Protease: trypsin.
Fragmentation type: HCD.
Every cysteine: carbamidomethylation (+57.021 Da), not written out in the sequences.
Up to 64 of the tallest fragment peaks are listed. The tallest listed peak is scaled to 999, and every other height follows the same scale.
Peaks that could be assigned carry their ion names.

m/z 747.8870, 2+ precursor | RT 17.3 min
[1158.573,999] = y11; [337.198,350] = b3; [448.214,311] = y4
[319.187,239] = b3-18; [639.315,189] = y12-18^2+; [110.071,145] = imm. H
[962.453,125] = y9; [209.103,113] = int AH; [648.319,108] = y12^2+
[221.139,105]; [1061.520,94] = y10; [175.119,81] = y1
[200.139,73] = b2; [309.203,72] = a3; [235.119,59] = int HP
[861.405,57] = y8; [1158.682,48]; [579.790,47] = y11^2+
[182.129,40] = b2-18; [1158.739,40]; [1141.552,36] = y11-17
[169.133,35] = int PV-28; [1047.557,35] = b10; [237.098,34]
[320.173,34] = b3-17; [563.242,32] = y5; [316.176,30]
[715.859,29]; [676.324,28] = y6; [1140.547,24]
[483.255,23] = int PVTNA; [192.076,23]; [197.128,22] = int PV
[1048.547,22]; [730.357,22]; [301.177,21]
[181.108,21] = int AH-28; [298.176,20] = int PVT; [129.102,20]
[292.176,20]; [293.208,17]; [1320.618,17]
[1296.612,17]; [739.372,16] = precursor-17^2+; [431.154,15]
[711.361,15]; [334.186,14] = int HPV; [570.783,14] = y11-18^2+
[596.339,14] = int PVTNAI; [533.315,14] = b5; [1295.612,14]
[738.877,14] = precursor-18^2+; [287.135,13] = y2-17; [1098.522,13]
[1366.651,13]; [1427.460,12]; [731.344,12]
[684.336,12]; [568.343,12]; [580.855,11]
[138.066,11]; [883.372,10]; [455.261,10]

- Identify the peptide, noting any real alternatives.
  KAHPVTNAIDGSER (99%)

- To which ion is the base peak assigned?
  The peak at m/z 1158.573 is assigned to y11, which represents the last 11 residues (PVTNAIDGSER), charge 1+.

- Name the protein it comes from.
  Laminin subunit alpha-3 (LAMA3, Q16787), residues 112 to 125.

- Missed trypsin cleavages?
  n = 1; after K1.